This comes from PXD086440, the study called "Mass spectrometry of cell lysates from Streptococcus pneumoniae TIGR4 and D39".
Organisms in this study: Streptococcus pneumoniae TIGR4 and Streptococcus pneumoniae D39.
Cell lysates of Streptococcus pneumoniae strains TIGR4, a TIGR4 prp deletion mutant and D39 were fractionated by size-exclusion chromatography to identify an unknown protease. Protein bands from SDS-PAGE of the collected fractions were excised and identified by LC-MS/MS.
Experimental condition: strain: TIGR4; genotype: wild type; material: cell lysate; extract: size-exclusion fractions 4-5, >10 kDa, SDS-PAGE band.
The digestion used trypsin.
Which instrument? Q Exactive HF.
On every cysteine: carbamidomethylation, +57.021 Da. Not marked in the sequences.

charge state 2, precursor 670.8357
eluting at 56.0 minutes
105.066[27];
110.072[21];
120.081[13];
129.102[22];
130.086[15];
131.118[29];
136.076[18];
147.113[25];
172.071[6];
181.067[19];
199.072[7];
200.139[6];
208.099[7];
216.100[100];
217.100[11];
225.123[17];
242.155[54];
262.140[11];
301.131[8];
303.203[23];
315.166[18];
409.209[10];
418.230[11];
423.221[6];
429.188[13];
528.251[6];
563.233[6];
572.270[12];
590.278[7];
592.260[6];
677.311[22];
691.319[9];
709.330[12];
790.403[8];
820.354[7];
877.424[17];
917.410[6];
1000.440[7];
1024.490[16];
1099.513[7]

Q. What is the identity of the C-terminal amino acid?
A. Lysine [K].

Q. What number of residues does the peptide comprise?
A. The peptide is 10 residues long.

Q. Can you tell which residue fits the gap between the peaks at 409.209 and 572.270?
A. Gap: 163.061 | Match: tyrosine (Y) | Residue mass: 163.063

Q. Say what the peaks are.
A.
- y1+, 147.113
- y2+, 262.140
- y3+, 409.209
- y4+, 572.270
- y5+, 709.330
- y8+, 1099.513
- y1-H2O+, 129.102
- y1-NH3+, 130.086
- y5-H2O+, 691.319
- y6-NH3+, 820.354
- b2-NH3+, 225.123
- int. YQH, 429.188
- immonium H, 110.072
- immonium F, 120.081
- immonium Y, 136.076

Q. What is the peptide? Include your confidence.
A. LQVYQHYFDK
ID confidence: 0.99
Probably co-isolated: SQVFSISGDDGVK, 2+, precursor 669.83. Ions: y3+ 303.203, b3+ 315.166, y4+ 418.230, y6+ 590.278, y7+ 677.311, y9+ 877.424, y10+ 1024.490